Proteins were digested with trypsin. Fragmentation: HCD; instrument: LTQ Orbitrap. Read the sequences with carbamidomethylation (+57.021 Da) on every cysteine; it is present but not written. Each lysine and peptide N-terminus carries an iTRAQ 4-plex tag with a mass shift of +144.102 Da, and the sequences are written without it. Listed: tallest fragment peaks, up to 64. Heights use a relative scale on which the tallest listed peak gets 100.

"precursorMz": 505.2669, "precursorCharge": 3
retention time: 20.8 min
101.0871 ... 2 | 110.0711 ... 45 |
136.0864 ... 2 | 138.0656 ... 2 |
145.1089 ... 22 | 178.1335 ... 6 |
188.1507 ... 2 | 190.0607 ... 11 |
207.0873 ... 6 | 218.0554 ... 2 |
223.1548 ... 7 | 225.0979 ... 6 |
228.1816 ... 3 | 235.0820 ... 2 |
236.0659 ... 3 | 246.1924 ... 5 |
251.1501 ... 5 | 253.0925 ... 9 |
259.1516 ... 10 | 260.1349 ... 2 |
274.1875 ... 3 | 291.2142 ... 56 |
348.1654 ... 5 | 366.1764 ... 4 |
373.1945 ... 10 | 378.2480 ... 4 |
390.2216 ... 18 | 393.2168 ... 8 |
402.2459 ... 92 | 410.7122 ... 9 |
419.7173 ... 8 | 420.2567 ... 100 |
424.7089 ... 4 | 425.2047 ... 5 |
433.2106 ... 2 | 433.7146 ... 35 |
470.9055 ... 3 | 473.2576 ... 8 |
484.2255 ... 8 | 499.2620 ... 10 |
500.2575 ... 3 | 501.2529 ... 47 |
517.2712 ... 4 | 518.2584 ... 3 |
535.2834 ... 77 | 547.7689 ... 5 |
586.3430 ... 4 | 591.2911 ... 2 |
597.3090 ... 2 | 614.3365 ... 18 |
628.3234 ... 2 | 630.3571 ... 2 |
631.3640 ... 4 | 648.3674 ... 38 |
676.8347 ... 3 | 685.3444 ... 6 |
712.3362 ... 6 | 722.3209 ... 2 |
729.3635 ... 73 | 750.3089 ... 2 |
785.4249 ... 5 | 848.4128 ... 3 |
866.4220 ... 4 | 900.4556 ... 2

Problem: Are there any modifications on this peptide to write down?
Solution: No, none to report.

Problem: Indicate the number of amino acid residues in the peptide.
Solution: The peptide has 10 residues.

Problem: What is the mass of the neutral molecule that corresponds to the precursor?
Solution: That works out to 1512.779 Da: (m/z − 1.00728) × 3.

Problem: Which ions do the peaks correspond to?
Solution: H immonium at 110.0711, intact tag at 145.1089, int. HI-CO at 223.1548, int. DH-CO at 225.0979, int. HI at 251.1501, int. DH at 253.0925, b1 at 259.1516, y1-NH3 at 274.1875, y1 at 291.2142, int. IDH at 366.1764, b2 at 373.1945, y5++ at 393.2168, y2-H2O at 402.2459, y2 at 420.2567, b6-H2O++ at 424.7089, b6-NH3++ at 425.2047, b6++ at 433.7146, a3 at 473.2576, b3-NH3 at 484.2255, p-H2O+++ at 499.2620, b3 at 501.2529, y3-H2O at 517.2712, y3-NH3 at 518.2584, y3 at 535.2834, b8++ at 547.7689, a4 at 586.3430, b4-NH3 at 597.3090, b4 at 614.3365, y9++ at 628.3234, y4-H2O at 630.3571, y4 at 648.3674, b5-NH3 at 712.3362, b5 at 729.3635, y5 at 785.4249, b6-H2O at 848.4128, b6 at 866.4220, y6 at 900.4556

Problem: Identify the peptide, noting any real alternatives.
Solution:
  NNQIDHIDEK - very strong, 99%

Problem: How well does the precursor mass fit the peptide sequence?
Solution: The calculated value is m/z 505.2665, and the resulting error is +0.8 ppm.

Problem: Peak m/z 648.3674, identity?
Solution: You are looking at y4 at m/z 648.3674, which corresponds to the last 4 residues (IDEK), charge 1+.